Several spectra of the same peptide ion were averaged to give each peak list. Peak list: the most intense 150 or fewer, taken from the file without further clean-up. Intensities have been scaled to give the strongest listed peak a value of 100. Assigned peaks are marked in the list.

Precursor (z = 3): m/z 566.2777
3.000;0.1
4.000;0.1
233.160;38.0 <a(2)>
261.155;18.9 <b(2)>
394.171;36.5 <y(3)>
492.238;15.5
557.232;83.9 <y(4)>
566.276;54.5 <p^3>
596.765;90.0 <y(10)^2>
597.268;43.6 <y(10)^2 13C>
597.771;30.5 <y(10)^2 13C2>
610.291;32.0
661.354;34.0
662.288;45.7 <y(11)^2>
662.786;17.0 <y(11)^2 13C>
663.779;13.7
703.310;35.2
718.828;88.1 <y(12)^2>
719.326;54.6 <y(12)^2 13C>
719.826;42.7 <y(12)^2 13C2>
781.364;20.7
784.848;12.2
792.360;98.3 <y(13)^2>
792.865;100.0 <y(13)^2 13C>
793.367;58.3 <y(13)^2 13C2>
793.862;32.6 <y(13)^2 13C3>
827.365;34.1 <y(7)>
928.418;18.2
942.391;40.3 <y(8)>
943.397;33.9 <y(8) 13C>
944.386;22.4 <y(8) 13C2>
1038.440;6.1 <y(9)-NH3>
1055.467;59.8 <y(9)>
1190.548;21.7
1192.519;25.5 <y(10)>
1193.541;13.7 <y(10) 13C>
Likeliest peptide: LFLMHLDGNVYSC[Carbamidomethyl]K (confidence 99%)
Bonds covered: 9 of 13 | Order taken from the database: G8-V10, S12-K14

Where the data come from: Species of origin: Zea mays. These are CID spectra.